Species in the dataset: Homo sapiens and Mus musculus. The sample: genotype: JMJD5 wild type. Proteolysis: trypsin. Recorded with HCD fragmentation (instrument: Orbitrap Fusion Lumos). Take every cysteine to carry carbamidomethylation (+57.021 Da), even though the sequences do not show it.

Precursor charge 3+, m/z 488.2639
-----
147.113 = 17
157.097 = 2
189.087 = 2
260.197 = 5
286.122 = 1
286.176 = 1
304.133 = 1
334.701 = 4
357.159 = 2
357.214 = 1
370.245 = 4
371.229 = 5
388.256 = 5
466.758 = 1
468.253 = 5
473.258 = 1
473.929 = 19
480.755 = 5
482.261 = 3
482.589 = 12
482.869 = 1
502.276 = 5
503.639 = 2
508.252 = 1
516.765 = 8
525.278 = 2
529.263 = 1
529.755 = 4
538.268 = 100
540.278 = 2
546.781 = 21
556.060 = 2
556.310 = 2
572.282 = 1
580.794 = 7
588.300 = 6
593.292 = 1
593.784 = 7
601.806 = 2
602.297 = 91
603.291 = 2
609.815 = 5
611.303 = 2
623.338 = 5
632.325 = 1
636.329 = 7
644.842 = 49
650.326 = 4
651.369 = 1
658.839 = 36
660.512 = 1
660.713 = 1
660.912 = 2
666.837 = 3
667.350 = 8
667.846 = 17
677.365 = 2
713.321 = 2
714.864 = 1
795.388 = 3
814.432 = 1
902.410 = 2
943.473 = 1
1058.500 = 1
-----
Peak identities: 147.113 y1+, 260.197 y2+, 388.256 y3+, 632.325 y5+, 795.388 y6+, 540.278 y8++, 157.097 b1+, 334.701 b5++, 480.755 b7++, 538.268 b8++, 602.297 b9++, 658.839 b10++, 370.245 y3-H2O+, 371.229 y3-NH3+, 609.815 y9-NH3++, 644.842 y10-H2O++, 651.369 b5-NH3+, 814.432 b6-NH3+, 943.473 b7-NH3+, 1058.500 b8-NH3+, 529.263 b8-H2O++, 529.755 b8-NH3++, 593.292 b9-H2O++, 593.784 b9-NH3++, 650.326 b10-NH3++, 482.261 precursor-H2O+++, 482.589 precursor-NH3+++
Ranking:
  (carb)-LARQRYEDQLK, leaning